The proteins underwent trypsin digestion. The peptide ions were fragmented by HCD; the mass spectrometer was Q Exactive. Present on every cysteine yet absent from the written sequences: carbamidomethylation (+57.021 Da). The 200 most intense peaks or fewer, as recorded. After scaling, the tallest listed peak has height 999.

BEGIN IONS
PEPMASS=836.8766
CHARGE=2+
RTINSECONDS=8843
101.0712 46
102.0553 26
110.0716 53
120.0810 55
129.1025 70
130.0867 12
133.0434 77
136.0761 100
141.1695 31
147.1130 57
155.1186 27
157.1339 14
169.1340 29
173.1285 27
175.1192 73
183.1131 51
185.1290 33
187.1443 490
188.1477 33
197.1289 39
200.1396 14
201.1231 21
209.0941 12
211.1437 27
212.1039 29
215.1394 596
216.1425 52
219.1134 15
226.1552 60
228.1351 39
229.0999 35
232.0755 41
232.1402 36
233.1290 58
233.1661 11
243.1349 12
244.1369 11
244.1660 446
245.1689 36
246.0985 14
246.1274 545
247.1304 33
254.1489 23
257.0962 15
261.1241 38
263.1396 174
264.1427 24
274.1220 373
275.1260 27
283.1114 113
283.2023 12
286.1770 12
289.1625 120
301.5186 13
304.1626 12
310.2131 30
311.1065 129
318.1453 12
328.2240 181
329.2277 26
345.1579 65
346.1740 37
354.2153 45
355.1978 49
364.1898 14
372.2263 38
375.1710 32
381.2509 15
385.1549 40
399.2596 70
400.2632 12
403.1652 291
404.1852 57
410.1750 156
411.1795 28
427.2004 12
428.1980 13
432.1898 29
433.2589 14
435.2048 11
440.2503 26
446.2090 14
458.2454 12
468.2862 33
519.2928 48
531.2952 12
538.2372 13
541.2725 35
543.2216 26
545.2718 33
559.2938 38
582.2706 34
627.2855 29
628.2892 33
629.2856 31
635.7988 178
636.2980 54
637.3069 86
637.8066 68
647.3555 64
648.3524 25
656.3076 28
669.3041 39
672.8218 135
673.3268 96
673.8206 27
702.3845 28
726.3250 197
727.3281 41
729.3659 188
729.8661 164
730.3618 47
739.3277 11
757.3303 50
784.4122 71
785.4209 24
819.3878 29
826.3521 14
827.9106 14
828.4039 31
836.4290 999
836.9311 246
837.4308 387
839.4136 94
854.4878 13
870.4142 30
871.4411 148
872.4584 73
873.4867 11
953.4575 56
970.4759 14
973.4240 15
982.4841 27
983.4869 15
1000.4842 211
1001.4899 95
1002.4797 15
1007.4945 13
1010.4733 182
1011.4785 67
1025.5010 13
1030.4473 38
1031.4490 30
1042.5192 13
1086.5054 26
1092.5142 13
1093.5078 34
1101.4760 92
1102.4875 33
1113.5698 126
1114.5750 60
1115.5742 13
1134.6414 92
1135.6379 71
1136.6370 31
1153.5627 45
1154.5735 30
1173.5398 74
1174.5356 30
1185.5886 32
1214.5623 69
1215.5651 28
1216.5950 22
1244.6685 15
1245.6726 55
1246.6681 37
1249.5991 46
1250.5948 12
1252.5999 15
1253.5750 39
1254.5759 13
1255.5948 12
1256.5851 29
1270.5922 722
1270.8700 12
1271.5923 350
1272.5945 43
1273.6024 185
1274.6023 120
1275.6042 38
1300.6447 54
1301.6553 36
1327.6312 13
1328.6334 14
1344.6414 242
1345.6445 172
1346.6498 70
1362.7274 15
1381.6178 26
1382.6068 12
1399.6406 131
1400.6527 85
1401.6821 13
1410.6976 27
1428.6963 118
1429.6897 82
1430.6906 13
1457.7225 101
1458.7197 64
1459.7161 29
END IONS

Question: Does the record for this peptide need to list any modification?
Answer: No, none.

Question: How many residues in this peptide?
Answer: Residues: 14.

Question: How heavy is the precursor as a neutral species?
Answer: 1671.739 Da, obtained as 2 × (m/z − 1.00728).

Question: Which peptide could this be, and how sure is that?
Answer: CLEPYGNLGSFMER
Match confidence: very high

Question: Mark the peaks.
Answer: y1 +R (175.12), y2 +E (304.16), y3 +M (435.20), y4 +F (582.27), y5 +S (669.30), y6 +G (726.33), y7 +L (839.41), y8 +N (953.46), y9 +G (1010.47), y10 +Y (1173.54), y11 +P (1270.59), y11++ (635.80), y12 +E (1399.64), b2 +CL (274.12), b3 +E (403.17), y11-NH3 (1253.58), y11-NH3++ (627.29), y12-H2O (1381.62), b3-H2O (385.15), a1 (133.04), a2 (246.13), a3 (375.17), PYG internal (318.15), PYGN internal (432.19), PYGNL internal (545.27), Imm-E (102.06), Imm-F (120.08), Imm-Y (136.08), a2 isotope (247.13), b2 isotope (275.13), y11++ isotope (636.30), y6 isotope (727.33), y9 isotope (1011.48), y10 isotope (1174.54), y11-NH3 isotope (1254.58), y11 isotope (1271.59), y11 2nd isotope (1272.59), y12 isotope (1400.65)

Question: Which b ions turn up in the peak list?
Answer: b2 and b3.

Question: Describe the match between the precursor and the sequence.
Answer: The deviation from the calculated m/z of 836.8765 is +0.1 ppm.